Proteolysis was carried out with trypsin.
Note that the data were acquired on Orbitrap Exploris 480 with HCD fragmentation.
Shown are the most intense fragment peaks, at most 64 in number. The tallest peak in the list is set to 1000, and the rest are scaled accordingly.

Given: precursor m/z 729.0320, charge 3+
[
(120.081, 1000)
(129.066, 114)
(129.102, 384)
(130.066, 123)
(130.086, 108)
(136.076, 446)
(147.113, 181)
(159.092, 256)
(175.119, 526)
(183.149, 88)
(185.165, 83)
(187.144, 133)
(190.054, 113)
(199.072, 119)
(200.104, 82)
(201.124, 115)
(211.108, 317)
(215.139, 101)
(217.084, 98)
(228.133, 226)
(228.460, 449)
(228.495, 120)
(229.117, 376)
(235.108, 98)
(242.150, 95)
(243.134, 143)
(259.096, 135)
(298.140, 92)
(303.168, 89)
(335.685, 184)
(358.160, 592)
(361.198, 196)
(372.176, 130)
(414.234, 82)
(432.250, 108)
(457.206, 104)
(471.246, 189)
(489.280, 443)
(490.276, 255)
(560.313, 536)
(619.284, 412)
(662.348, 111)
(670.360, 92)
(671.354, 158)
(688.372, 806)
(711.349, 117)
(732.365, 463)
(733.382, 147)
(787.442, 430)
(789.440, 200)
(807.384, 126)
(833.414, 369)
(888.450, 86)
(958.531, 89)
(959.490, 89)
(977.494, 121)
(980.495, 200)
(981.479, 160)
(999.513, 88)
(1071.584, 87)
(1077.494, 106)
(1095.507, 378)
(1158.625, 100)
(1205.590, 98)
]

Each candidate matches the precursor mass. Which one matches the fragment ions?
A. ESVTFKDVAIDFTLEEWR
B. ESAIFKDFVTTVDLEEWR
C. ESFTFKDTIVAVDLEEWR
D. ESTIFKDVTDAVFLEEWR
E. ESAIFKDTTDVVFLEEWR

A; ESVTFKDVAIDFTLEEWR.

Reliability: secure
Labelled peaks: 120.081 F immonium; 175.119 y1; 732.365 y5; 619.284 y4; 1095.507 y8; 833.414 y6; 159.092 W immonium; 980.495 y7; 361.198 y2; 372.176 internal LEE; 807.384 b7; 977.494 b9; 199.072 b2-H2O; 1077.494 y8-H2O; 1205.590 b11; 217.084 b2; 298.140 b3-H2O; 959.490 b9-H2O; 888.450 b8-H2O; 414.234 internal KDVA